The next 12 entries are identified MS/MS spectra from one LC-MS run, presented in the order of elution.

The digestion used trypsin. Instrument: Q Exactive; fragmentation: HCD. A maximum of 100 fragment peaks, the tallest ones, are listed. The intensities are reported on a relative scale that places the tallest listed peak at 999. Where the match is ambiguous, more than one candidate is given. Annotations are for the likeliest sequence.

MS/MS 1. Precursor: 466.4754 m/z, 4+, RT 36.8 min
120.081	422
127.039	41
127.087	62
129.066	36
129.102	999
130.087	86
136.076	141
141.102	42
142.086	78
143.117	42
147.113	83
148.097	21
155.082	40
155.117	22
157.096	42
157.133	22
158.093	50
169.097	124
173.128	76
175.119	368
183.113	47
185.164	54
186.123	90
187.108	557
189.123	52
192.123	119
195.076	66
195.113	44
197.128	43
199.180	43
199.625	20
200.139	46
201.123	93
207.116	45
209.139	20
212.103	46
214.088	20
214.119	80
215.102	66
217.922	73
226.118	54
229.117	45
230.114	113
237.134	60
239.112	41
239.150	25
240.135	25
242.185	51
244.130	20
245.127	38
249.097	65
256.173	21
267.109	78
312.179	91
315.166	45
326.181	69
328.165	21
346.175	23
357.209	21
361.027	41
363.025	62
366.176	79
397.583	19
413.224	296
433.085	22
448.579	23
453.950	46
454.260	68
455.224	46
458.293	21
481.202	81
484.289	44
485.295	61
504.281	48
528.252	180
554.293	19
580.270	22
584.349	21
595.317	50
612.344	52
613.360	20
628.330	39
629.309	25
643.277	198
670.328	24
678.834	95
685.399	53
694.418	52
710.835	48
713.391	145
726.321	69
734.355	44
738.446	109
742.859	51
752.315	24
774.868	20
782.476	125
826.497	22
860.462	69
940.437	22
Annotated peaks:
- 175.119: y1
- 312.179: y2
- 413.224: y3
- 207.116: y3++
- 528.252: y4
- 643.277: y5
- 710.835: y11++
- 774.868: y12++
- 214.119: b3
- 315.166: b4
- 158.093: y1-NH3
- 726.321: y6-CH4SO
- 678.834: y11-CH4SO++
- 186.123: a3
- 484.289: int(VRVE)
- 120.081: immonium F
Peptide candidates:
- GGVTQVRVEFM(ox)DDTHR: very high, 99%
Explained intensity: 27% | Bonds covered: 8 of 15 | Neutral mass: 1861.872 Da

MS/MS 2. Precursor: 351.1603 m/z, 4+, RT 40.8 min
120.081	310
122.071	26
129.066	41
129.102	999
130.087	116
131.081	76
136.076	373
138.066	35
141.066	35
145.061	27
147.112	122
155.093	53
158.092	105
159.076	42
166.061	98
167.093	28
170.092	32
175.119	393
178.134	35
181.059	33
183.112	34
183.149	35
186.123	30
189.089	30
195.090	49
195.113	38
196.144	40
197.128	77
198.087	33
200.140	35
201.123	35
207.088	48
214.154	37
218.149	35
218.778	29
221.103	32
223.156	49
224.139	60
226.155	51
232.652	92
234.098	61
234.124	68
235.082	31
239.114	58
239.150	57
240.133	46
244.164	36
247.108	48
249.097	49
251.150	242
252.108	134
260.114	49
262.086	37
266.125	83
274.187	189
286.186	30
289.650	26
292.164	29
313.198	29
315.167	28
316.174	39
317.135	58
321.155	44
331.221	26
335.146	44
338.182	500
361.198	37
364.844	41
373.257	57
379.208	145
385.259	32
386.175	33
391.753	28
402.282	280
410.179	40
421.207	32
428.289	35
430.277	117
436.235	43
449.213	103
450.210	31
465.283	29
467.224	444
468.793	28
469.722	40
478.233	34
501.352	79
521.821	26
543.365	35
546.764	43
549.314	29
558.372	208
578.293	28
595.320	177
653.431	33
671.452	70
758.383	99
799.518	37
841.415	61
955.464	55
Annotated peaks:
- 175.119: y1
- 338.182: y2
- 467.224: y3
- 595.320: y4
- 758.383: y5
- 386.175: y8+++
- 145.061: b2
- 158.092: y1-NH3
- 321.155: y2-NH3
- 449.213: y3-H2O
- 578.293: y4-NH3
- 289.650: y4-NH3++
- 841.415: y6-CH4SO
- 955.464: y7-CH4SO
- 410.179: int(GTHN)
- 421.207: int(YKE)
- 136.076: immonium Y
Peptide candidates:
- SGTHNM(ox)YKEYR: very high, 99%
Explained intensity: 30% | Bonds covered: 7 of 10 | Neutral mass: 1400.612 Da

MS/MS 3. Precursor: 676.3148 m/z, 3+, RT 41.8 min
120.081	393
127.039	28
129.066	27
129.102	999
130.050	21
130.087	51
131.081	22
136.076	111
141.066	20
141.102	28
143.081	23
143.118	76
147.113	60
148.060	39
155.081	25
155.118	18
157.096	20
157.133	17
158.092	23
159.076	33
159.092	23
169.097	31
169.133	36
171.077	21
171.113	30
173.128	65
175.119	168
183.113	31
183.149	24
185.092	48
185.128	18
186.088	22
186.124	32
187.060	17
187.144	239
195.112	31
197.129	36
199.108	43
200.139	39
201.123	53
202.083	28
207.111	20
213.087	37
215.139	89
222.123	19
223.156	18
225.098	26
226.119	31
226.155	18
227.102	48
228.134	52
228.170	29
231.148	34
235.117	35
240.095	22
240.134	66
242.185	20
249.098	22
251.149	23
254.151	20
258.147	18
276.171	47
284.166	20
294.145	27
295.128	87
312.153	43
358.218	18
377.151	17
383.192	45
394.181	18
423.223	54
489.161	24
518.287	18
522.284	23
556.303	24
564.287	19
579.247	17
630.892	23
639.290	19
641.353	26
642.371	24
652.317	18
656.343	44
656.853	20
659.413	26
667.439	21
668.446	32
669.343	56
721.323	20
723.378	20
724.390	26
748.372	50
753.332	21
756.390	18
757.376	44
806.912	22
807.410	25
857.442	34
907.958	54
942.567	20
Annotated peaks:
- 148.060: y1
- 295.128: y2
- 423.223: y3
- 522.284: y4
- 723.378: y6
- 276.171: b2
- 669.343: b5
- 579.247: b9++
- 753.332: b12++
- 130.050: y1-H2O
- 652.317: b5-NH3
- 641.353: a5
- 120.081: immonium F
Peptide candidates:
- FKQQHPEM(ox)DFSNVKFE: very high, 99%
Explained intensity: 17% | Bonds covered: 8 of 15 | Neutral mass: 2025.923 Da

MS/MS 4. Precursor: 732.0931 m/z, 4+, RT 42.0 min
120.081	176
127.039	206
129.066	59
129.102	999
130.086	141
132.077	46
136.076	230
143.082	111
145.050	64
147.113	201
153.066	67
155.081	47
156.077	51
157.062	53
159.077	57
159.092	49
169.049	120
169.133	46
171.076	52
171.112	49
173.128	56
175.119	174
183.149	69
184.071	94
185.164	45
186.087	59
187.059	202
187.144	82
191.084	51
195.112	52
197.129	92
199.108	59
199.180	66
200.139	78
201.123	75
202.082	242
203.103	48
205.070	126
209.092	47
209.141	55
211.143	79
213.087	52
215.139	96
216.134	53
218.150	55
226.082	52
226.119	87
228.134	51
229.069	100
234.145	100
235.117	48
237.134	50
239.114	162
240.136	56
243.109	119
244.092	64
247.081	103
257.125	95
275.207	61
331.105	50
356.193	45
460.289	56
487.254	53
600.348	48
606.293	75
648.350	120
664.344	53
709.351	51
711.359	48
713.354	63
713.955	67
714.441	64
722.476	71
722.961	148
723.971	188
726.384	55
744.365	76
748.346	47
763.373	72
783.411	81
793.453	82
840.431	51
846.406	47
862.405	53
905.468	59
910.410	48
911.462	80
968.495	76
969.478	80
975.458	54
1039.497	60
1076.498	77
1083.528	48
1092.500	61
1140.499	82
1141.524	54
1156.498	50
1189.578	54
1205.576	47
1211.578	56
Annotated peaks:
- 147.113: y1
- 275.207: y2
- 460.289: y4
- 648.350: y6
- 763.373: y7
- 910.410: y8
- 1140.499: y10
- 202.082: b3
- 129.102: y1-H2O
- 130.086: y1-NH3
- 975.458: y9-CH4SO
- 1076.498: y10-CH4SO
- 1189.578: y11-CH4SO
- 184.071: b3-H2O
- 331.105: b4-H2O
Peptide candidates:
- GGSM(ox)GDAGGAGDRVLNQILTEM(ox)DGMNAKK: high, 85%
- other: very low, 15%
Explained intensity: 27% | Bonds covered: 8 of 28 | Neutral mass: 2924.343 Da

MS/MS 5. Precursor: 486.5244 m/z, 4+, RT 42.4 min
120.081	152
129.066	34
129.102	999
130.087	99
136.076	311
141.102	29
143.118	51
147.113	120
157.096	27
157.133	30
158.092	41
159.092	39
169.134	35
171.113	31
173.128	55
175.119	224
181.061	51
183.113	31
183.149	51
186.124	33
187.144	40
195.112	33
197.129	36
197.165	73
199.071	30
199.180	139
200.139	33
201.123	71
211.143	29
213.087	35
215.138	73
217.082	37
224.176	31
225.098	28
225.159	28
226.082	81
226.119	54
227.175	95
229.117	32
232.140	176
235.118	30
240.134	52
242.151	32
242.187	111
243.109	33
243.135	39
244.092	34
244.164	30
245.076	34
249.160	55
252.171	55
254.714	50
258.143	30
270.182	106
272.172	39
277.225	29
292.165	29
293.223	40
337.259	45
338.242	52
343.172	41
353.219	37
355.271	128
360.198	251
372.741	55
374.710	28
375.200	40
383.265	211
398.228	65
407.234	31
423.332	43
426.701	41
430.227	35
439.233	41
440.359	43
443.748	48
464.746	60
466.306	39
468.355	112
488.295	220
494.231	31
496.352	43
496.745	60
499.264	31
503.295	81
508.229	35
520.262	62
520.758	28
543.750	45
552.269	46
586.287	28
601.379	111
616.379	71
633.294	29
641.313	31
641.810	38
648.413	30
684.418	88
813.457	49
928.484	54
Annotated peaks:
- 175.119: y1
- 232.140: y2
- 360.198: y3
- 488.295: y4
- 601.379: y5
- 374.710: y6++
- 439.233: y7++
- 496.745: y8++
- 242.187: b2
- 355.271: b3
- 468.355: b4
- 158.092: y1-NH3
- 343.172: y3-NH3
- 684.418: y6-CH4SO
- 813.457: y7-CH4SO
- 407.234: y7-CH4SO++
- 430.227: y7-H2O++
- 928.484: y8-CH4SO
- 464.746: y8-CH4SO++
- 224.176: b2-H2O
- 225.159: b2-NH3
- 337.259: b3-H2O
- 338.242: b3-NH3
- 169.134: b3-H2O++
- 440.359: a4
Peptide candidates:
- IKLLIQNQDEM(ox)IKQGR: very high, 98%
Explained intensity: 30% | Bonds covered: 11 of 15 | Neutral mass: 1942.068 Da

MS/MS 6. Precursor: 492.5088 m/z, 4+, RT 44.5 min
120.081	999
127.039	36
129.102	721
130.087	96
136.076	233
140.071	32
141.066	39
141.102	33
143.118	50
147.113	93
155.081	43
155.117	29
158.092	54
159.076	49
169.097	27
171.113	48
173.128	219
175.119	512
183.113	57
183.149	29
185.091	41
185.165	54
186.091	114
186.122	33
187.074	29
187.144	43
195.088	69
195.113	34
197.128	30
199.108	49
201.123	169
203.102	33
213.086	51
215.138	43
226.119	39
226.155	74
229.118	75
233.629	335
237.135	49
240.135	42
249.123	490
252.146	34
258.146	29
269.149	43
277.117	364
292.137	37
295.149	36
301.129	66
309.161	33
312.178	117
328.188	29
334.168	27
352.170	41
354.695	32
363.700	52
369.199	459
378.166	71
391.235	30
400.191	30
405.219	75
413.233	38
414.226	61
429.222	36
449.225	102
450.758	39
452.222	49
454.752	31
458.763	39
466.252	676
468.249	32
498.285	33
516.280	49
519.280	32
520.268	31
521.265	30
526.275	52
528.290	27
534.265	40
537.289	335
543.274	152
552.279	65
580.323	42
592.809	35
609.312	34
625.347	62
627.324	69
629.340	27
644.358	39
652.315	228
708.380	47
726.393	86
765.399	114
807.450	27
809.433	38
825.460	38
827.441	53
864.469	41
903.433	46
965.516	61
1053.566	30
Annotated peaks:
- 175.119: y1
- 312.178: y2
- 369.199: y3
- 466.252: y4
- 233.629: y4++
- 537.289: y5
- 269.149: y5++
- 652.315: y6
- 765.399: y7
- 864.469: y8
- 965.516: y9
- 277.117: b2
- 378.166: b3
- 903.433: b7
- 452.222: b7++
- 552.279: b9++
- 158.092: y1-NH3
- 295.149: y2-NH3
- 352.170: y3-NH3
- 449.225: y4-NH3
- 543.274: b9-H2O++
- 592.809: b10-H2O++
- 249.123: a2
- 141.102: int(AP-CO)
- 155.081: int(PG)
- 169.097: int(AP)
- 171.113: int(TP-CO)
- 173.128: int(VT-CO)
- 183.113: int(VT-H2O)
- 195.088: int(GH)
- 199.108: int(TP)
- 201.123: int(VT)
- 226.119: int(APG)
- 226.155: int(PK)
- 229.118: int(ID)
- 237.135: int(HV)
- 301.129: int(YH)
- 328.188: int(VID)
- 429.222: int(KYH)
- 526.275: int(PKYH)
- 528.290: int(KYHV)
- 625.347: int(PKYHV)
- 726.393: int(PKYHVT)
- 120.081: immonium F
- 136.076: immonium Y
Peptide candidates:
- FETPKYHVTVIDAPGHR: very high, 99%
Explained intensity: 70% | Bonds covered: 12 of 16 | Neutral mass: 1966.006 Da

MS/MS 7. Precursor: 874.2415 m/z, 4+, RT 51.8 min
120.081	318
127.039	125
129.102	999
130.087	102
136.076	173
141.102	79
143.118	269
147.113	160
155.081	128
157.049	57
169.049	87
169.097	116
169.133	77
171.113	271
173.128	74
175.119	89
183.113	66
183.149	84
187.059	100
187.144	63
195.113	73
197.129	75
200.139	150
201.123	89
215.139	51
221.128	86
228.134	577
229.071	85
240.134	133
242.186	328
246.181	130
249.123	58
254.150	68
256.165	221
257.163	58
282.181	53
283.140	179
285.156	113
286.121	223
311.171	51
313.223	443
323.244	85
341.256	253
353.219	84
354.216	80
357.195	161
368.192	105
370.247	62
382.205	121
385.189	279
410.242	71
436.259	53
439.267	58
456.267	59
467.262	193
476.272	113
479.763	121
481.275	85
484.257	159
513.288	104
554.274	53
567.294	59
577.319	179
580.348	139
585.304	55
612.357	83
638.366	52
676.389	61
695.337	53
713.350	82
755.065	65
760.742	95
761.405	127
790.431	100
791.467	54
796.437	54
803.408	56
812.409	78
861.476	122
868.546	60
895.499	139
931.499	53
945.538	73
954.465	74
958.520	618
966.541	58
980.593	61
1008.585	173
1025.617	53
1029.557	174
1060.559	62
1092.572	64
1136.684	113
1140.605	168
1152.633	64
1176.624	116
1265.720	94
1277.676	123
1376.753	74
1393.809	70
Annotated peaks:
- 147.113: y1
- 246.181: y2
- 476.272: y4
- 577.319: y5
- 676.389: y6
- 790.431: y7
- 861.476: y8
- 958.520: y9
- 479.763: y9++
- 1029.557: y10
- 1176.624: y11
- 1277.676: y12
- 1376.753: y13
- 171.113: b2
- 228.134: b3
- 129.102: y1-H2O
- 130.087: y1-NH3
- 481.275: b6-H2O
- 580.348: b7-H2O
- 143.118: a2
- 200.139: a3
- 240.134: int(APA)
- 254.150: int(PVG)
- 283.140: int(PAN)
- 285.156: int(ANV)
- 286.121: int(PGM)
- 341.256: int(VIK)
- 353.219: int(VPVG)
- 382.205: int(PANV)
- 385.189: int(PGMV)
- 484.257: int(PGMVV)
- 585.304: int(PGMVVT)
- 638.366: int(PVGRVE)
- 120.081: immonium F
Peptide candidates:
- IGGIGTVPVGRVETGVIKPGMVVTFAPANVTTEVK: high, 90%
Explained intensity: 52% | Bonds covered: 14 of 34 | Neutral mass: 3492.937 Da

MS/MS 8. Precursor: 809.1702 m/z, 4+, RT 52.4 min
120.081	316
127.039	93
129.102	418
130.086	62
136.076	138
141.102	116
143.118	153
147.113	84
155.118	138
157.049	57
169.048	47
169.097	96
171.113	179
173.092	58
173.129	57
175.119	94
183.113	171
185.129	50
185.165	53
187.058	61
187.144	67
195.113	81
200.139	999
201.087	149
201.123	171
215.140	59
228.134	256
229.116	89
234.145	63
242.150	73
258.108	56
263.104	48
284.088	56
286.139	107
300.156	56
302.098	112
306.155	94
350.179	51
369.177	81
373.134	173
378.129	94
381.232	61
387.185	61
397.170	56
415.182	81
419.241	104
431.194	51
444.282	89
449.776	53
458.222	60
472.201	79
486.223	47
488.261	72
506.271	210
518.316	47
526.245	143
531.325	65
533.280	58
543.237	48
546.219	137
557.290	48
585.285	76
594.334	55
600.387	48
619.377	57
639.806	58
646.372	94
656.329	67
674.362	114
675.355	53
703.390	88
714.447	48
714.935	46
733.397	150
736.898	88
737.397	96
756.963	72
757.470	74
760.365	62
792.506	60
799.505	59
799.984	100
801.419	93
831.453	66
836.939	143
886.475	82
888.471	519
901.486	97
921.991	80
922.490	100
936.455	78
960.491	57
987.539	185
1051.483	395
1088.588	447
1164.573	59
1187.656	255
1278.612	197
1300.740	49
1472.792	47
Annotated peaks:
- 147.113: y1
- 234.145: y2
- 444.282: y4
- 600.387: y5
- 703.390: y6
- 831.453: y7
- 888.471: y8
- 987.539: y9
- 1088.588: y10
- 1187.656: y11
- 594.334: y11++
- 1300.740: y12
- 1472.792: y14
- 736.898: y14++
- 801.419: y15++
- 836.939: y16++
- 886.475: y17++
- 921.991: y18++
- 228.134: b2
- 533.280: b5
- 646.372: b6
- 733.397: b7
- 901.486: b9
- 1278.612: b12
- 639.806: b12++
- 129.102: y1-H2O
- 130.086: y1-NH3
- 200.139: a2
- 141.102: int(PA-CO)
- 143.118: int(AV-CO)
- 169.097: int(PA)
- 171.113: int(AV)
- 173.092: int(AE-CO)
- 173.129: int(LS-CO)
- 183.113: int(LS-H2O)
- 185.129: int(IA)
- 201.087: int(AE)
- 201.123: int(LS)
- 229.116: int(DI)
- 242.150: int(AVA)
- 258.108: int(AEG)
- 263.104: int(FD)
- 284.088: int(EGD-H2O)
- 286.139: int(GDI)
- 300.156: int(DIA)
- 302.098: int(EGD)
- 306.155: int(PAH)
- 373.134: int(AEGD)
- 378.129: int(FDD)
- 415.182: int(DDIA)
- 419.241: int(IPAH)
- 431.194: int(PAFD)
- 506.271: int(PAHLS)
- 546.219: int(PAFDD)
- 120.081: immonium F
- 737.397: y14++ isotope
- 922.490: y18++ isotope
Peptide candidates:
- NIPAHLSPAFDDIAVAEGDIVTVGQCRPLSK: high, 90%
Neutral mass: 3232.652 Da

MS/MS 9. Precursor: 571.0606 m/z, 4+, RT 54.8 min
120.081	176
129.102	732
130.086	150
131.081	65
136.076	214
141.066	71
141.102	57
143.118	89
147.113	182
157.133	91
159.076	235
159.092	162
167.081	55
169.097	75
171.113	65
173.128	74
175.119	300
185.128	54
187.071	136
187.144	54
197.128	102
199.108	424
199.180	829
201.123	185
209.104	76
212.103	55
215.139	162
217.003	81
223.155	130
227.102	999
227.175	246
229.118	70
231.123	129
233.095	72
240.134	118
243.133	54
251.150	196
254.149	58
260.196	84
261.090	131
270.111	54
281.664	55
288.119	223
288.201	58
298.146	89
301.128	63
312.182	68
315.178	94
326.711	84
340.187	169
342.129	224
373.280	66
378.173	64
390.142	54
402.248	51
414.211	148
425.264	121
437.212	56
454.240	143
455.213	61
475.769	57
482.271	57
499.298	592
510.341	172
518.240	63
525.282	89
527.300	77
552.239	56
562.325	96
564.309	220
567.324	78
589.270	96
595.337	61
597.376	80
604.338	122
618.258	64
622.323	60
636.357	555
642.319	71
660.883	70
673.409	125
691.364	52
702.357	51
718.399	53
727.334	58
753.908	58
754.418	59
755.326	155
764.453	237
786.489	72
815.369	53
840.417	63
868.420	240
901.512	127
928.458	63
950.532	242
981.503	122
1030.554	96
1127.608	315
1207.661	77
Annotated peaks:
- 147.113: y1
- 260.196: y2
- 373.280: y3
- 187.144: y3++
- 510.341: y4
- 673.409: y5
- 786.489: y6
- 901.512: y7
- 1030.554: y8
- 1127.608: y9
- 564.309: y9++
- 928.458: y16++
- 227.175: b2
- 597.376: b6
- 129.102: y1-H2O
- 130.086: y1-NH3
- 199.180: a2
- 340.187: int(PEI)
- 342.129: int(PED)
- 390.142: int(ANGM(ox))
- 414.211: int(LYH)
- 455.213: int(IPED)
- 527.300: int(LYHL)
- 136.076: immonium Y
Peptide candidates:
- ILKANGM(ox)APEIPEDLYHLIK: very high, 99%
Explained intensity: 32% | Bonds covered: 12 of 19 | Neutral mass: 2280.213 Da
Another precursor seems to contribute: LLTGEMEADIGTVWKHPNLR (4+), giving y1 175.119, y2 288.201, y3 402.248, y4 499.298, y5 636.357, y6 764.453, y7 950.532, y10 1207.661

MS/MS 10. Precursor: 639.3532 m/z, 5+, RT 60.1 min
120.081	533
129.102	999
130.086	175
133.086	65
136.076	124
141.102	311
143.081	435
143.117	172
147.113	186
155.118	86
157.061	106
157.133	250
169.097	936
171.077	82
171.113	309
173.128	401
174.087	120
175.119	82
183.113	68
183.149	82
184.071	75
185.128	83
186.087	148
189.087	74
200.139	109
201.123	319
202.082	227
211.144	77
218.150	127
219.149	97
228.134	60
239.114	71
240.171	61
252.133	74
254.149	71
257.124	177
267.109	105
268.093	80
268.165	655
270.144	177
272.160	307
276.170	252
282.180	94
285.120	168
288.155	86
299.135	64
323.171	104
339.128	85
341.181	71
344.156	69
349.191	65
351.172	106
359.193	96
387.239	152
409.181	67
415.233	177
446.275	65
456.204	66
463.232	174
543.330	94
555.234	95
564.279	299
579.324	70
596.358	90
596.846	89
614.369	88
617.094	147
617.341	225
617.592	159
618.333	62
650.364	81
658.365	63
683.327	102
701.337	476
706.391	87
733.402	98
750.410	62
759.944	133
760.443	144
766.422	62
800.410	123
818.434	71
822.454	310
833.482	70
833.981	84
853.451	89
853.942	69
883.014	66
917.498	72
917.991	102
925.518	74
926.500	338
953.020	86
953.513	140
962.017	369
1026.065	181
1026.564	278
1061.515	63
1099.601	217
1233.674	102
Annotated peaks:
- 147.113: y1
- 218.150: y2
- 349.191: y3
- 463.232: y4
- 564.279: y5
- 701.337: y6
- 351.172: y6++
- 800.410: y7
- 1061.515: y9
- 926.500: y16++
- 962.017: y17++
- 1026.065: y18++
- 1099.601: y19++
- 733.402: y19+++
- 766.422: y20+++
- 822.454: y22+++
- 143.081: b2
- 257.124: b3
- 344.156: b4
- 129.102: y1-H2O
- 130.086: y1-NH3
- 200.139: y2-H2O
- 201.123: y2-NH3
- 683.327: y6-H2O
- 917.498: y16-H2O++
- 917.991: y16-NH3++
- 953.020: y17-H2O++
- 953.513: y17-NH3++
- 239.114: b3-H2O
- 254.149: int(TVA-H2O)
- 268.165: int(PAV)
- 270.144: int(STV-H2O)
- 272.160: int(TVA)
- 282.180: int(ALP)
- 288.155: int(STV)
- 359.193: int(STVA)
- 415.233: int(PAVF)
- 446.275: int(AVFK)
- 543.330: int(PAVFK)
- 579.324: int(PIRPD)
- 614.369: int(PAVFKA)
- 120.081: immonium F
- 1026.564: y18++ isotope
Peptide candidates:
- AANSTVALPAVFKAPIRPDIVNFVHTNMAK: very high, 99%
Explained intensity: 54% | Bonds covered: 17 of 29 | Neutral mass: 3191.730 Da

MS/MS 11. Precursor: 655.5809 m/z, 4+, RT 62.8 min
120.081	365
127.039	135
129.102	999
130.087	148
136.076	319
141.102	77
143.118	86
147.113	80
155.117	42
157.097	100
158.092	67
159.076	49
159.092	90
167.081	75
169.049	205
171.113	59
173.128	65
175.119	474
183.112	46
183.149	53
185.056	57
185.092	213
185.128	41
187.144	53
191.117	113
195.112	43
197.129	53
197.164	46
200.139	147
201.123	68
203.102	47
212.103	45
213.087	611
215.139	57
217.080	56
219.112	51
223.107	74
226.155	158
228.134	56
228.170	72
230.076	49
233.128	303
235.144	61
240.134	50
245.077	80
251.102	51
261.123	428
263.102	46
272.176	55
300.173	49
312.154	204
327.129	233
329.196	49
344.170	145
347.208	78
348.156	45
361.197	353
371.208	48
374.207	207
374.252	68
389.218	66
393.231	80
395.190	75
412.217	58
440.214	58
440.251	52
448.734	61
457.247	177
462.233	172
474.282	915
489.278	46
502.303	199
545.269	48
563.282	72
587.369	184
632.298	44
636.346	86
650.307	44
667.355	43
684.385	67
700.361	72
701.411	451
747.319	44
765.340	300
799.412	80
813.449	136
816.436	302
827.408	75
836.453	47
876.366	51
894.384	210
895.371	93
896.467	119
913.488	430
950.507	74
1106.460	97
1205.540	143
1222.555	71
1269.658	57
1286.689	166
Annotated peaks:
- 175.119: y1
- 361.197: y2
- 474.282: y3
- 587.369: y4
- 701.411: y5
- 816.436: y6
- 913.488: y7
- 457.247: y7++
- 1286.689: y10
- 200.139: b2
- 347.208: b3
- 462.233: b4
- 563.282: b5
- 650.307: b6
- 765.340: b7
- 894.384: b8
- 1106.460: b10
- 1205.540: b11
- 158.092: y1-NH3
- 344.170: y2-NH3
- 684.385: y5-NH3
- 799.412: y6-NH3
- 896.467: y7-NH3
- 448.734: y7-NH3++
- 1269.658: y10-NH3
- 183.112: b2-NH3
- 329.196: b3-H2O
- 223.107: b4-NH3++
- 545.269: b5-H2O
- 632.298: b6-H2O
- 876.366: b8-H2O
- 185.092: int(PD-CO)
- 191.117: int(AF-CO)
- 213.087: int(PD)
- 217.080: int(DT)
- 219.112: int(AF)
- 226.155: int(KP)
- 228.134: int(NI)
- 228.170: int(VK)
- 230.076: int(DN)
- 233.128: int(PY-CO)
- 245.077: int(DE)
- 261.123: int(PY)
- 263.102: int(FD)
- 272.176: int(LW-CO)
- 300.173: int(LW)
- 312.154: int(PDV)
- 327.129: int(PDN)
- 374.207: int(PYL)
- 389.218: int(KPY)
- 440.214: int(LPDN)
- 440.251: int(PDVK)
- 502.303: int(KPYL)
- 700.361: int(PDVKPY)
- 120.081: immonium F
- 136.076: immonium Y
- 159.092: immonium W
Peptide candidates:
- KAFDTSDEPDVKPYLPDNILWR: very high, 99%
Explained intensity: 71% | Bonds covered: 17 of 21 | Neutral mass: 2618.294 Da

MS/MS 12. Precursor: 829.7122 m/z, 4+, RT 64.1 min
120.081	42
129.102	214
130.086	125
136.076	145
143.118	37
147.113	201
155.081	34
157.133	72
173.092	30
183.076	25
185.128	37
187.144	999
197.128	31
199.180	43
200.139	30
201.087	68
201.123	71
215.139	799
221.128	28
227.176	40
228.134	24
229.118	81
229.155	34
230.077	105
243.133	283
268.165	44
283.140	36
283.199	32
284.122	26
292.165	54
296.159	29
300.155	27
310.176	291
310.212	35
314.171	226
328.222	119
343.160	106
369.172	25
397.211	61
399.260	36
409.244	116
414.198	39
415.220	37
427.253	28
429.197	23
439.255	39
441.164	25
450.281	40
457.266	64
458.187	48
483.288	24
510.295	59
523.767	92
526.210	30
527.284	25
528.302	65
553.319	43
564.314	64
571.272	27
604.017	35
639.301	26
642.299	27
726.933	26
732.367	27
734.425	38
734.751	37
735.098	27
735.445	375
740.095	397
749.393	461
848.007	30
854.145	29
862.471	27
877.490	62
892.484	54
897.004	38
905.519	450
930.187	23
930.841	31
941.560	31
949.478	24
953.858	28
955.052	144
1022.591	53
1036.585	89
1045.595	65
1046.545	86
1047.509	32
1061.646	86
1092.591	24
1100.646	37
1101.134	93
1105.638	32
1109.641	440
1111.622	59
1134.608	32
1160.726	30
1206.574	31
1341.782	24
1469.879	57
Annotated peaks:
- 147.113: y1
- 310.176: y2
- 409.244: y3
- 862.471: y7
- 1341.782: y11
- 1469.879: y12
- 735.445: y12++
- 1109.641: y19++
- 740.095: y19+++
- 854.145: y22+++
- 892.484: y23+++
- 930.187: y24+++
- 953.858: y25+++
- 215.139: b2
- 328.222: b3
- 457.266: b4
- 528.302: b5
- 129.102: y1-H2O
- 130.086: y1-NH3
- 292.165: y2-H2O
- 726.933: y12-NH3++
- 1101.134: y19-NH3++
- 197.128: b2-H2O
- 310.212: b3-H2O
- 439.255: b4-H2O
- 510.295: b5-H2O
- 187.144: a2
- 157.133: int(AI-CO)
- 173.092: int(EA-CO)
- 183.076: int(EA-H2O)
- 185.128: int(AI)
- 199.180: int(LL-CO)
- 200.139: int(NI-CO)
- 201.087: int(EA)
- 201.123: int(ID-CO)
- 227.176: int(LL)
- 228.134: int(NI)
- 229.118: int(ID)
- 230.077: int(DN)
- 243.133: int(LE)
- 296.159: int(LEA-H2O)
- 300.155: int(AID)
- 314.171: int(LEA)
- 343.160: int(IDN)
- 414.198: int(AIDN)
- 427.253: int(LLEA)
- 429.197: int(EAID)
- 450.281: int(PPVR)
- 458.187: int(DNID)
- 136.076: immonium Y
Peptide candidates:
- TLLEAIDNIDPPVRPSDKPLRLPLQDVYK: high, 90%
Explained intensity: 68% | Bonds covered: 13 of 28 | Neutral mass: 3314.820 Da